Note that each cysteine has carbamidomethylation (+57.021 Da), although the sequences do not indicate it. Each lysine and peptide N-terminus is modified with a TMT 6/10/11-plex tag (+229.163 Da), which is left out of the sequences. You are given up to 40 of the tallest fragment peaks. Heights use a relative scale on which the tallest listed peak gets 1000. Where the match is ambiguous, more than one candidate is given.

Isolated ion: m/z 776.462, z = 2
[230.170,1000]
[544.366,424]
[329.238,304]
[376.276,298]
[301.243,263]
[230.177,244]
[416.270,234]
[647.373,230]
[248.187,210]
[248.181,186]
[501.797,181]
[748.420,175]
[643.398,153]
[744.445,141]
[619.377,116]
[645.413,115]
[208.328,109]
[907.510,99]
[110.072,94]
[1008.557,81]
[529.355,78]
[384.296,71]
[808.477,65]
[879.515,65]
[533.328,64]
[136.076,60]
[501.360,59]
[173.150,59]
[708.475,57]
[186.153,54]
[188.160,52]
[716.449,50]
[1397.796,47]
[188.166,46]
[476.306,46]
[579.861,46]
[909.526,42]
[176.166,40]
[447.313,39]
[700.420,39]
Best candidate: VSLNTYTPAK [99%]
Calculated mass: 1550.9074 Da; Protein match: Inositol hexakisphosphate and diphosphoinositol-pentakisphosphate kinase 2 (PPIP5K2, O43314); Location: 1179-1188; Precursor neutral mass: 1550.909 Da
Fragment matches: imm. Y (136.076), cleaved tag (230.170), a1 (301.243), b1 (329.238), y1 (376.276), b2 (416.270), y2 (447.313), a3 (501.360), b3 (529.355), y3 (544.366), b4 (643.398), y4 (645.413), a5 (716.449), b5 (744.445), y5 (808.477), a6 (879.515), b6 (907.510), y6 (909.526), b7 (1008.557)

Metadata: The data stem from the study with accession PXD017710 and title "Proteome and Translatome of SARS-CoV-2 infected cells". Organism(s): Homo sapiens. The sample: run type: fraction series; material: cells; fraction: 6. Proteolytic enzyme: trypsin. Measured on Q Exactive HF (HCD).